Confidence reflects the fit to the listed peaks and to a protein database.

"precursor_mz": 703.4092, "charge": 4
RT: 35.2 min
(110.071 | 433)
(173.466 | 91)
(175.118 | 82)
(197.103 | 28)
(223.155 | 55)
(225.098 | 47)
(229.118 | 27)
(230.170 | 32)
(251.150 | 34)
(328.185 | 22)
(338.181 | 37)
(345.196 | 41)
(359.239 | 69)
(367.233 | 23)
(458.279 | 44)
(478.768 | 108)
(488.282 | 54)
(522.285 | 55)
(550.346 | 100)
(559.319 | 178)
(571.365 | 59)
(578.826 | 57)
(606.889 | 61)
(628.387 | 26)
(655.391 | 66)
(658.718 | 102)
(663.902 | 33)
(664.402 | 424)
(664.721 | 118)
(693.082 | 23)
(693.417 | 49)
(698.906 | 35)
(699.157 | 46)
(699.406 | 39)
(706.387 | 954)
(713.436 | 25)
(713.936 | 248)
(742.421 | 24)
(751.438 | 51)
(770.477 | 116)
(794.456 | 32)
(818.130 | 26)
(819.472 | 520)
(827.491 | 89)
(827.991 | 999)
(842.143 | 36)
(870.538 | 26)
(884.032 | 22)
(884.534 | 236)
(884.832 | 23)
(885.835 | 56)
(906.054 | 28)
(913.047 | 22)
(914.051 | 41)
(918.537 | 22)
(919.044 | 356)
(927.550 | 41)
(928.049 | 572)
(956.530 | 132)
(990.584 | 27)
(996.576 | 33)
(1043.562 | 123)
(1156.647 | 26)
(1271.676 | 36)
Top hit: [TMT6plex]-DLLGNK[TMT6plex]LDVLDISHIFAEAIR
Confidence in the match: 99%
Elemental formula: C122[13C]8H214N30[15N]2O36; Precursor error: -1.1 ppm; Bonds covered: 19 of 20; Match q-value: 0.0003; Source protein: ribose-phosphate diphosphokinase (CTHT_0004740, G0RXY6); Protein positions: 400-420; Neutral mass: 2809.608 Da
Fragment assignments: {"110.071": "immonium H", "175.118": "y1", "197.103": "SH-CO internal", "223.155": "HI-CO internal", "225.098": "SH internal", "229.118": "LD internal", "230.170": "whole tag", "251.150": "HI internal", "328.185": "LDV internal", "338.181": "ISH internal", "345.196": "b1", "359.239": "y3", "458.279": "b2", "478.768": "y8²⁺", "488.282": "y4", "522.285": "y9²⁺", "550.346": "b6²⁺", "559.319": "y5", "571.365": "b3", "578.826": "y10²⁺", "606.889": "b7²⁺", "628.387": "b4", "655.391": "b8-H2O²⁺", "664.402": "b8²⁺", "664.721": "b14³⁺", "698.906": "p-H2O⁴⁺", "699.157": "p-NH3⁴⁺", "699.406": "p-NH3⁴⁺ isotope", "706.387": "y6", "713.936": "b9²⁺", "742.421": "b5", "751.438": "b16³⁺", "770.477": "b10²⁺", "818.130": "b18³⁺", "819.472": "y7", "827.991": "b11²⁺", "884.534": "b12²⁺", "919.044": "b13-H2O²⁺", "928.049": "b13²⁺", "956.530": "y8", "996.576": "b14²⁺", "1043.562": "y9", "1156.647": "y10", "1271.676": "y11"}

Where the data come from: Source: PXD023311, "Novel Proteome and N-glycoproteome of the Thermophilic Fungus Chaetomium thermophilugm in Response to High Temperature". Sample source (organism): Thermochaetoides thermophila. Peptides were generated by digestion with trypsin. Acquired on Q Exactive Plus with HCD.